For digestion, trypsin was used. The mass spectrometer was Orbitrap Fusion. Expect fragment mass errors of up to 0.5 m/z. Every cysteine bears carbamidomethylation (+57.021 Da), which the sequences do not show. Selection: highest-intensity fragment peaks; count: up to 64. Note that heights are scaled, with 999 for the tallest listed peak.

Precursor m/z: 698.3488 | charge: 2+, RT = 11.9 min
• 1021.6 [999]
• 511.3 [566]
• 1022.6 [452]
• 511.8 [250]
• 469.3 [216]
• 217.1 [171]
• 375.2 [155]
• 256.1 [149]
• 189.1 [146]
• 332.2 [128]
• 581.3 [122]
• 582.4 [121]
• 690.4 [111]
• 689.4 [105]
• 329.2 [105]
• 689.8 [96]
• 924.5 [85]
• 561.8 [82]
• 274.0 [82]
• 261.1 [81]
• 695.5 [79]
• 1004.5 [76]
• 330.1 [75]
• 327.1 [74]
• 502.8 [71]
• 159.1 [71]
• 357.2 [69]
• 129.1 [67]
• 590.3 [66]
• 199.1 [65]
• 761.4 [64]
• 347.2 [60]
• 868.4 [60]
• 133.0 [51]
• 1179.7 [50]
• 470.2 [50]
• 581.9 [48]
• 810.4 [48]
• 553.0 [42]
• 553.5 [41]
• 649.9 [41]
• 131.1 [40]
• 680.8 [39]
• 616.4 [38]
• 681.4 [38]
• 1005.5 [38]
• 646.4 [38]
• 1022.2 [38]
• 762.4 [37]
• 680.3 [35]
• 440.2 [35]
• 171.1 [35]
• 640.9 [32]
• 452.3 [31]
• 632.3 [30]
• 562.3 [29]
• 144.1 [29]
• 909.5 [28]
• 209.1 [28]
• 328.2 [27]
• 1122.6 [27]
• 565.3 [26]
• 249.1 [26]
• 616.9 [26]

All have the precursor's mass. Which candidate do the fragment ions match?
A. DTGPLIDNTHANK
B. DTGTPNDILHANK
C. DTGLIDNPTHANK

Option B, DTGTPNDILHANK. b and y ions that find a matching peak: 10 for A, 17 for B and 10 for C.

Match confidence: 0.99
Assignments: 1021.6 = y9, 511.3 = y9^2, 469.3 = y4, 217.1 = b2, 375.2 = b4, 256.1 = b3-18, 189.1 = a2, 332.2 = y3, 581.3 = y11-18^2, 582.4 = y5, 689.4 = prec-18^2, 924.5 = y8, 561.8 = y10^2, 274.0 = b3, 261.1 = y2, 695.5 = y6, 1004.5 = y9-17, 357.2 = b4-18, 129.1 = y1-18, 590.3 = y11^2, 199.1 = b2-18, 347.2 = a4, 1179.7 = y11, 470.2 = y4 M+1, 810.4 = y7, 1005.5 = y9-17 M+1, 640.9 = y12^2, 452.3 = y4-17, 909.5 = b9-18, 1122.6 = y10, 565.3 = y5-17